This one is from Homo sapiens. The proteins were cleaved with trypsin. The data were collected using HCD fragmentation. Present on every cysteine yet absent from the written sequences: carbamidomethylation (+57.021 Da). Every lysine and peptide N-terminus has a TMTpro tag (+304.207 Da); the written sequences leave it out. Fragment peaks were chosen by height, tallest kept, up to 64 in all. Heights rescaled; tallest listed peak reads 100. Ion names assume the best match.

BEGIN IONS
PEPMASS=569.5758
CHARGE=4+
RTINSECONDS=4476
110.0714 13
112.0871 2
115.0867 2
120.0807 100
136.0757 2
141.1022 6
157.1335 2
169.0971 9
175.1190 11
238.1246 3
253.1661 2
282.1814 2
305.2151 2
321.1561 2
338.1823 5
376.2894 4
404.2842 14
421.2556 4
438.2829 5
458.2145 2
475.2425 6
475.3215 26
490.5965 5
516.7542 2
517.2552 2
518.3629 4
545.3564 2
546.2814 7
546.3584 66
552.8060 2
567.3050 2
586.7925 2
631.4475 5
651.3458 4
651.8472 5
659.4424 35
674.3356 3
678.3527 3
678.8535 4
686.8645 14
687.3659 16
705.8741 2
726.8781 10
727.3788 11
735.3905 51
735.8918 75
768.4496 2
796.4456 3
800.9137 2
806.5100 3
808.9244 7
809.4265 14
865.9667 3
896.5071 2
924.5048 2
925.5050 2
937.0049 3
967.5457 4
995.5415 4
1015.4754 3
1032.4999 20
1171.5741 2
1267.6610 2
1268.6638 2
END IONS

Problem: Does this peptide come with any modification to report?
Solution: No, none to report.

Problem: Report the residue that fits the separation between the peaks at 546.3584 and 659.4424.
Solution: Gap 113.0840: leucine or isoleucine (L/I), residue mass 113.0841.

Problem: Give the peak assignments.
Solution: 175.1190 y1+ +R | 338.1823 y2+ +Y | 475.2425 y3+ +H | 238.1246 y3++ | 546.2814 y4+ +A | 674.3356 y5+ +Q | 1032.4999 y9+ | 516.7542 y9++ | 651.3458 y11++ +LR | 686.8645 y12++ +A | 735.3905 y13++ +P | 490.5965 y13+++ | 808.9244 y14++ +F | 404.2842 b1+ +V | 475.3215 b2+ +A | 546.3584 b3+ +A | 659.4424 b4+ +L | 806.5100 b5+ +F | 321.1561 y2-NH3+ | 458.2145 y3-NH3+ | 1015.4754 y9-NH3+ | 1171.5741 y10-NH3+ | 678.3527 y12-NH3++ | 726.8781 y13-NH3++ | 376.2894 a1+ | 518.3629 a3+ | 631.4475 a4+ | 141.1022 PA-CO internal | 169.0971 PA internal | 282.1814 PAL internal | 438.2829 PALR internal | 110.0714 H immonium | 112.0871 R-NH3 immonium | 120.0807 F immonium | 136.0757 Y immonium | 305.2151 intact tag | 517.2552 y9++ M+1 | 651.8472 y11++ M+1 | 678.8535 y12-NH3++ M+1 | 687.3659 y12++ M+1 | 727.3788 y13-NH3++ M+1 | 735.8918 y13++ M+1

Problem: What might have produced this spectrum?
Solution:
- VAALFPALRPGGFQAHYR	very strong, 99%